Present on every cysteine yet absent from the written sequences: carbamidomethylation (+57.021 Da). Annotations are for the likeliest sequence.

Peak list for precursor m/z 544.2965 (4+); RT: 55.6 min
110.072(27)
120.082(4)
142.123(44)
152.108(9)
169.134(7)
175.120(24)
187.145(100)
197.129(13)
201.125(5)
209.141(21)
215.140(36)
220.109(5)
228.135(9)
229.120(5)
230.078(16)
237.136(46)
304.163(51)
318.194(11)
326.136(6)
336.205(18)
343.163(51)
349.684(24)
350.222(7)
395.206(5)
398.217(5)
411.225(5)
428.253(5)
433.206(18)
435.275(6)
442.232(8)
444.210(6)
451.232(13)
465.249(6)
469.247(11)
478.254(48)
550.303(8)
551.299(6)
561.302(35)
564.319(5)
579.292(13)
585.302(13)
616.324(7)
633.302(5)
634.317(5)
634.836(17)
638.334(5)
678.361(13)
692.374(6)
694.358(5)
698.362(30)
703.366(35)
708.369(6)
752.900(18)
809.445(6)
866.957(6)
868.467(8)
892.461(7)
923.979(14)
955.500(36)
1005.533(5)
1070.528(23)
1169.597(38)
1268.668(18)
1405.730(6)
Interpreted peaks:
175.120  y1 +R
304.163  y2 +E
433.206  y3 +E
561.302  y4 +K
698.362  y5 +H
349.684  y5(2+)
868.467  y7 +GL
955.500  y8 +S
478.254  y8(2+)
1070.528  y9 +D
1169.597  y10 +V
585.302  y10(2+)
1268.668  y11 +V
634.836  y11(2+)
1405.730  y12 +H
703.366  y12(2+)
469.247  y12(3+)
752.900  y13(2+) +V
809.445  y14(2+) +I
866.957  y15(2+) +D
923.979  y16(2+) +N
616.324  y16(3+)
215.140  b2 +IT
694.358  y12-H2O(2+)
197.129  b2-H2O
187.145  a2
201.125  internal-DI-CO
209.141  internal-VH-CO
228.135  internal-IN
229.120  internal-DI
230.078  internal-ND
237.136  internal-VH
336.205  internal-VHV
343.163  internal-IND
350.222  internal-IVH
395.206  internal-HKE
435.275  internal-VHVV
442.232  internal-NDIV
444.210  internal-TIND
451.232  internal-HVVD
465.249  internal-DIVH
110.072  immonium H
Match: ITINDIVHVVDSGLHKEER
Probability: 99%
Other candidates: none in contention
Modifications: none
Matched intensity: 83%
From protein: ATP-dependent RNA helicase DHX30 (DHX30, Q7L2E3)
Protein's organism: Homo sapiens
Observed mass: 2173.157 Da

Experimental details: Sample: Homo sapiens. Spectra were acquired by HCD fragmentation.